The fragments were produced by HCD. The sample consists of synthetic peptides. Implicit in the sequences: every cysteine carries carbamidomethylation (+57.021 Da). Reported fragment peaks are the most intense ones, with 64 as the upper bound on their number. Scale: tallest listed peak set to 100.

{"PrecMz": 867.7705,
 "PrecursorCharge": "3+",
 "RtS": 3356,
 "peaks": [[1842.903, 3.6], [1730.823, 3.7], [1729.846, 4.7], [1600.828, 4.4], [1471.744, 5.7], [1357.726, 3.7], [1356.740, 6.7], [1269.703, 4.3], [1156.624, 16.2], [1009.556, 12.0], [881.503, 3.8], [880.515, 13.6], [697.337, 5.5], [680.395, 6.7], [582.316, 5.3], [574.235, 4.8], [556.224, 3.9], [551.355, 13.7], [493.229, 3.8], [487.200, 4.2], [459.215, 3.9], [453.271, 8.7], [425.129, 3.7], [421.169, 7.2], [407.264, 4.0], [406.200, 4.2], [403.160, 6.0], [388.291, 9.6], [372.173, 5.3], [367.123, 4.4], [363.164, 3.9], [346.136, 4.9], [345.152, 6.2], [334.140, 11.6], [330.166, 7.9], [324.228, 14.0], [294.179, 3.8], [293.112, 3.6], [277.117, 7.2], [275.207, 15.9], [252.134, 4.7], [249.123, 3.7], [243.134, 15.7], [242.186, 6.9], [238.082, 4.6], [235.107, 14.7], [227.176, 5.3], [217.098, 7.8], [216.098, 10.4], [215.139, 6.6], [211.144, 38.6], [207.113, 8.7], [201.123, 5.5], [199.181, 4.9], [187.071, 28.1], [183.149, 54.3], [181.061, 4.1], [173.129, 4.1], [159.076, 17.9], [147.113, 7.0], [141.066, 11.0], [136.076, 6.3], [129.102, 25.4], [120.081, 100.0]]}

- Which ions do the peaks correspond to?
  {"147.11": "y1 +K", "275.21": "y2 +K", "388.29": "y3 +L", "551.36": "y4 +Y", "680.40": "y5 +E", "880.52": "y7 +SL", "1009.56": "y8 +E", "1156.62": "y9 +F", "1269.70": "y10 +L", "1356.74": "y11 +S", "1471.74": "y12 +D", "1600.83": "y13 +E", "1729.85": "y14 +E", "187.07": "b2 +GE", "334.14": "b3 +F", "421.17": "b4 +S", "129.10": "y1-H2O", "403.16": "b4-H2O", "159.08": "a2", "173.13": "internal SL-CO", "183.15": "internal PI-CO", "199.18": "internal IL-CO", "201.12": "internal SL", "207.11": "internal FS-CO", "211.14": "internal PI", "215.14": "internal LE-CO", "216.10": "internal SQ", "217.10": "internal FS-H2O", "227.18": "internal IL", "235.11": "internal FS", "242.19": "internal LK", "243.13": "internal LE", "249.12": "internal EF-CO", "277.12": "internal EF", "293.11": "internal EY", "324.23": "internal PIL", "330.17": "internal ESL", "363.16": "internal FSQ", "372.17": "internal LEE", "453.27": "internal PILE", "487.20": "internal LEED", "493.23": "internal SLEY", "582.32": "internal PILEE", "697.34": "internal PILEED", "120.08": "imm(F)", "136.08": "imm(Y)"}

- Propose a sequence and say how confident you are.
  1. GEFSQPILEEDSLFESLEYLKK - confident, 99%

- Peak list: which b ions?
  b2, b3 and b4.

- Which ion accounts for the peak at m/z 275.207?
  That's y2 at m/z 275.207, in other words the last 2 residues (KK), charge 1+.

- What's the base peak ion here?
  m/z 120.081 corresponds to imm(F), i.e. the immonium ion of phenylalanine.